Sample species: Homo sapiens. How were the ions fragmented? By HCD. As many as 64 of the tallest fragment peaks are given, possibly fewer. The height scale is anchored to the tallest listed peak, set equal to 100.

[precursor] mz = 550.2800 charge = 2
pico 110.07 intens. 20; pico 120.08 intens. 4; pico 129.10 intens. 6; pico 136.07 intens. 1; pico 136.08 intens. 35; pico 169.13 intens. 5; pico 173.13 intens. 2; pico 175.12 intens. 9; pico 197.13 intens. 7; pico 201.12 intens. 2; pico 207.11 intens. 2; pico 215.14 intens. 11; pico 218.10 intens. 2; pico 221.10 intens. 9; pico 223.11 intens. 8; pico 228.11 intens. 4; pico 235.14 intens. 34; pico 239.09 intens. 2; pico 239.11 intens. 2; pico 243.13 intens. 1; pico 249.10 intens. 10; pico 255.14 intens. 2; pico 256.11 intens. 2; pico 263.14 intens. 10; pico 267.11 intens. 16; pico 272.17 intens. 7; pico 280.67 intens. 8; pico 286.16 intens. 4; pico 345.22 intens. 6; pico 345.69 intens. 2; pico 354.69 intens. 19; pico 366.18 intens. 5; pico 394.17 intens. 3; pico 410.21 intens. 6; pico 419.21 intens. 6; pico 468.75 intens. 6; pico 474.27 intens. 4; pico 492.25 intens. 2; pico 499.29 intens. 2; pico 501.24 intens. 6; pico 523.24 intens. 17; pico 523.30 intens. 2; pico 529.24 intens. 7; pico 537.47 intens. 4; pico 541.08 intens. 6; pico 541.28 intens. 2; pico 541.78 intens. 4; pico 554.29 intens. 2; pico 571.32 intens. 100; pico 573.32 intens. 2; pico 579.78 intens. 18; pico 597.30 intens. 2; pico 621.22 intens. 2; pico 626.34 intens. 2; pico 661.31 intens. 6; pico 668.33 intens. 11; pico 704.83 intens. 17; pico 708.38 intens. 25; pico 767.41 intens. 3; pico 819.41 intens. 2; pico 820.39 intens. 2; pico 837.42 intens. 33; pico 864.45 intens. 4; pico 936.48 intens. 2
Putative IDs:
1. YVEHPEVAR (99%)
Mods: none
Chemical formula: C49H74N14O15
Theoretical neutral mass: 1098.5458 Da
Protein match: Probable ATP-dependent RNA helicase DDX17 (DDX17, Q92841)
Location: 135-143
Protein's organism: Homo sapiens
Neutral mass: 1098.545 Da
Marked peaks:
pico 110.07 intens. 20 H immonium; pico 120.08 intens. 4 none; pico 129.10 intens. 6 none; pico 136.07 intens. 1 none; pico 136.08 intens. 35 Y immonium; pico 169.13 intens. 5 none; pico 173.13 intens. 2 none; pico 175.12 intens. 9 y1; pico 197.13 intens. 7 none; pico 201.12 intens. 2 none; pico 207.11 intens. 2 none; pico 215.14 intens. 11 none; pico 218.10 intens. 2 none; pico 221.10 intens. 9 none; pico 223.11 intens. 8 none; pico 228.11 intens. 4 none; pico 235.14 intens. 34 a2; pico 239.09 intens. 2 none; pico 239.11 intens. 2 internal-EH-CO; pico 243.13 intens. 1 none; pico 249.10 intens. 10 internal-EH-H2O; pico 255.14 intens. 2 none; pico 256.11 intens. 2 none; pico 263.14 intens. 10 b2; pico 267.11 intens. 16 internal-EH; pico 272.17 intens. 7 none; pico 280.67 intens. 8 none; pico 286.16 intens. 4 y5^2; pico 345.22 intens. 6 y3; pico 345.69 intens. 2 y6-H2O^2; pico 354.69 intens. 19 y6^2; pico 366.18 intens. 5 internal-VEH; pico 394.17 intens. 3 none; pico 410.21 intens. 6 y7-H2O^2; pico 419.21 intens. 6 y7^2; pico 468.75 intens. 6 y8^2; pico 474.27 intens. 4 y4; pico 492.25 intens. 2 none; pico 499.29 intens. 2 none; pico 501.24 intens. 6 a4; pico 523.24 intens. 17 none; pico 523.30 intens. 2 none; pico 529.24 intens. 7 b4; pico 537.47 intens. 4 none; pico 541.08 intens. 6 none; pico 541.28 intens. 2 parent-H2O^2; pico 541.78 intens. 4 none; pico 554.29 intens. 2 y5-NH3; pico 571.32 intens. 100 y5; pico 573.32 intens. 2 none; pico 579.78 intens. 18 none; pico 597.30 intens. 2 none; pico 621.22 intens. 2 none; pico 626.34 intens. 2 none; pico 661.31 intens. 6 none; pico 668.33 intens. 11 none; pico 704.83 intens. 17 none; pico 708.38 intens. 25 y6; pico 767.41 intens. 3 none; pico 819.41 intens. 2 y7-H2O; pico 820.39 intens. 2 y7-NH3; pico 837.42 intens. 33 y7; pico 864.45 intens. 4 none; pico 936.48 intens. 2 y8